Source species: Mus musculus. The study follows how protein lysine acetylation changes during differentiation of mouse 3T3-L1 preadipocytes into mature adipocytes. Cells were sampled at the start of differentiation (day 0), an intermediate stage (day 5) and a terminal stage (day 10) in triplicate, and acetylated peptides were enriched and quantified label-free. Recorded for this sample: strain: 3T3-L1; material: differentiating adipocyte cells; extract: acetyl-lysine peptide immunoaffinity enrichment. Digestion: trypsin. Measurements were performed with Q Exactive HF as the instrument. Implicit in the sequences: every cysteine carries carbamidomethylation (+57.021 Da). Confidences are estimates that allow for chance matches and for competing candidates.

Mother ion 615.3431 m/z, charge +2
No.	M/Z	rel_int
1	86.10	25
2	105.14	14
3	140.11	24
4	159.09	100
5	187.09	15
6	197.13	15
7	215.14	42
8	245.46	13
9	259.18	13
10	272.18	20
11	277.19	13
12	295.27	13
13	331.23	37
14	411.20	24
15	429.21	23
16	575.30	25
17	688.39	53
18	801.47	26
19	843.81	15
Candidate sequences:
* ELWIIDEK[Propionyl]K: 80%
* ELWIIDEKK[Propionyl]: 10%
The site of the modification is ambiguous.
Fragment ions under the best match: 331.23: y2+, 575.30: y4+, 688.39: y5+, 801.47: y6+, 411.20: b3-H2O+, 215.14: a2+, 86.10: L/I immonium, 159.09: W immonium